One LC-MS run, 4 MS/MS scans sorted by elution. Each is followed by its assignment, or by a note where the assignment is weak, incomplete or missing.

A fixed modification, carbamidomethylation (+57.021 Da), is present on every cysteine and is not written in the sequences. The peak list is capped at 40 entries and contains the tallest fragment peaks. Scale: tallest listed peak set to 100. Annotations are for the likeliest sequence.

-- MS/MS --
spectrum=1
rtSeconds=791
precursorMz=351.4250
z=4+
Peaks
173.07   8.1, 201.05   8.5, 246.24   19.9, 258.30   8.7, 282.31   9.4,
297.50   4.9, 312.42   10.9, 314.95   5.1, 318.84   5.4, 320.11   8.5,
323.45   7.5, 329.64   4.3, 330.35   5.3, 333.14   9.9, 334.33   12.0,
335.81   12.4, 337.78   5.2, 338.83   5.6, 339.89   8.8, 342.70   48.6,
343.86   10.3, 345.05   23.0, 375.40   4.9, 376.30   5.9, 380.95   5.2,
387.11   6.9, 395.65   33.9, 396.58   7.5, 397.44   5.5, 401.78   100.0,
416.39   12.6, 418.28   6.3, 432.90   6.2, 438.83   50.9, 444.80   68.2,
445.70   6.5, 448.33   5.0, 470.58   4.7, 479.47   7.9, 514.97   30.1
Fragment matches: 432.90 is y4, 416.39 is y7++ +PDW, 444.80 is y8++ +G, 345.05 is b4, 401.78 is b5 +G, 514.97 is b6 +I
Interpretation: GSLSGIGPDWGNSR (fairly high, 95%)
Elemental formula: C59H91N19O21 | Calculated mass: 1401.6637 Da | Backbone bonds with an ion: 5 of 13 | Taxon: Homo sapiens | Observed mass: 1401.671 Da

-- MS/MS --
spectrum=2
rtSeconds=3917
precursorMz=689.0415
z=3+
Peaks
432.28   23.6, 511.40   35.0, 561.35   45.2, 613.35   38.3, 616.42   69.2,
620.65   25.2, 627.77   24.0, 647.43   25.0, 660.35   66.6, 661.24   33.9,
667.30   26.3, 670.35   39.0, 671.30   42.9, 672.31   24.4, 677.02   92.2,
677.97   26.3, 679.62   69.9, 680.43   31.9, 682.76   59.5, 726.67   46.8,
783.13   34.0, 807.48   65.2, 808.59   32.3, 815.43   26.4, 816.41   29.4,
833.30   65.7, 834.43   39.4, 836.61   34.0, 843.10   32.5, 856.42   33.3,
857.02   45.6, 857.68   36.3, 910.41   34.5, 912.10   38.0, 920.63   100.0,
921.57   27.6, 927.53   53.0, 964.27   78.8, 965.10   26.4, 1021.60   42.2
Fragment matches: 432.28 is y3 +KER, 561.35 is y4 +E, 660.35 is y5 +V, 807.48 is y6 +F, 1021.60 is y8 +TL, 511.40 is y8++, 616.42 is y10++ +PI, 726.67 is y12++ +GY, 783.13 is y13++ +I, 856.42 is y14++ +F, 964.27 is y16++ +SQ, 613.35 is b5, 670.35 is b6 +G, 815.43 is b7-H2O, 816.41 is b7-NH3, 920.63 is y7 or y15++, 682.76 is precursor-H2O+++, 661.24 is y5 M+1, 808.59 is y6 M+1
Interpretation: HSQFIGYPITLFVEKER picked at isotope +1 (fairly high, 90%)
Elemental formula: C97H146N24O26 | Calculated mass: 2063.0840 Da | Backbone bonds with an ion: 11 of 16 | Observed mass: 2064.103 Da (M+1 peak)

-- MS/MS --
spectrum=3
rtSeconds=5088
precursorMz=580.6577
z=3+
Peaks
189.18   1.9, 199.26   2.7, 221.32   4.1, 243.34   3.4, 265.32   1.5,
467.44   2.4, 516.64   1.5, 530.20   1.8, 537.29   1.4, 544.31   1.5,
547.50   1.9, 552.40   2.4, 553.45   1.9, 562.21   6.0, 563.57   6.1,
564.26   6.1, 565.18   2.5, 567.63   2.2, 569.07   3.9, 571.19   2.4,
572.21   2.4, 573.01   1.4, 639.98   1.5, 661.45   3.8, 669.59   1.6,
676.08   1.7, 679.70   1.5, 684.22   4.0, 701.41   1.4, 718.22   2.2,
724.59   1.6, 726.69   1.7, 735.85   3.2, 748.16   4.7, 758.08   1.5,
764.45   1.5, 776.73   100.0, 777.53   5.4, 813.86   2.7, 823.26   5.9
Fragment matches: 776.73 is y14++, 564.26 is b11++
Interpretation: STPTNQKGSIIPNNIR (very low, 35%)
Observed mass: 1738.951 Da

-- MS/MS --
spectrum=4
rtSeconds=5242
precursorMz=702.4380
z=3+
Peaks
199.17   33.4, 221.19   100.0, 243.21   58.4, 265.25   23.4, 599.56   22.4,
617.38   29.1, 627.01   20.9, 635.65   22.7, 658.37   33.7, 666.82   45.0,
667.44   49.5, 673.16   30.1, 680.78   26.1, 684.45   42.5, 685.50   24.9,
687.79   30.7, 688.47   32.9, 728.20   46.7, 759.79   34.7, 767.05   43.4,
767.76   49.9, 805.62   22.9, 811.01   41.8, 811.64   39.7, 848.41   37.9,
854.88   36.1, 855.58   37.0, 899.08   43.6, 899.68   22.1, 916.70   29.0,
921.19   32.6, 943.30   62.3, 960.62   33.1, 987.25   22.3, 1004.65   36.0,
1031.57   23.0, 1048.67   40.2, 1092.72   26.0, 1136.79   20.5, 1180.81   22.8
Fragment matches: 617.38 is y7, 635.65 is y13++, 854.88 is y18++, 680.78 is b14++
Interpretation: LGLLLAALASLLLPESAAAGLK (low, 60%)
Observed mass: 2104.292 Da

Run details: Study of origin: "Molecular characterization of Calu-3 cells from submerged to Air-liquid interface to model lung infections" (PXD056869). Sample: Homo sapiens. Experimental condition: strain: Calu-3; material: lung epithelial cells. Protein digestion was performed with trypsin. Note that the data were acquired on LTQ Orbitrap Velos with CID fragmentation. MS2 resolution: low (0.5 m/z tolerance).